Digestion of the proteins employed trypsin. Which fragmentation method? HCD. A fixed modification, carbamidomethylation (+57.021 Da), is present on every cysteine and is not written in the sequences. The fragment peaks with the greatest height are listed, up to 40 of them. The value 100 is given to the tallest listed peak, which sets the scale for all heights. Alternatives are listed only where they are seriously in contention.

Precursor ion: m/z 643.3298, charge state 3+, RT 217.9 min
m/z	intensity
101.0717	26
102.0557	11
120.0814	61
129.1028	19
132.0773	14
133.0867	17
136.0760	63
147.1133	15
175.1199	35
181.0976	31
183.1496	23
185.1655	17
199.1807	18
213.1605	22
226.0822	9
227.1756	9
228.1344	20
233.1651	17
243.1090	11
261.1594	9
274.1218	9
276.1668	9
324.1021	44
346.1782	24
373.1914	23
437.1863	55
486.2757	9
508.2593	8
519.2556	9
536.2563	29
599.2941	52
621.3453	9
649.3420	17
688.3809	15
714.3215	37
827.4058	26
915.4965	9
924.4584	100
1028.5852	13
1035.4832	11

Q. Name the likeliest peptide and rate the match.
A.
  YCLVILNQPLDNYFR, probability 99%

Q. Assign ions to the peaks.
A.
* 175.1199 = y1
* 599.2941 = y4
* 714.3215 = y5
* 827.4058 = y6
* 924.4584 = y7
* 324.1021 = b2
* 437.1863 = b3
* 536.2563 = b4
* 649.3420 = b5
* 1035.4832 = y8-NH3
* 508.2593 = a4
* 621.3453 = a5
* 185.1655 = int. LV-CO
* 199.1807 = int. IL-CO
* 213.1605 = int. LV
* 227.1756 = int. IL
* 228.1344 = int. LN
* 243.1090 = int. NQ
* 274.1218 = int. CL
* 373.1914 = int. CLV
* 486.2757 = int. CLVI
* 101.0717 = imm(Q)
* 120.0814 = imm(F)
* 136.0760 = imm(Y)

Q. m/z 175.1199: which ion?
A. m/z 175.1199 corresponds to y1, i.e. the last residue (R), charge 1+.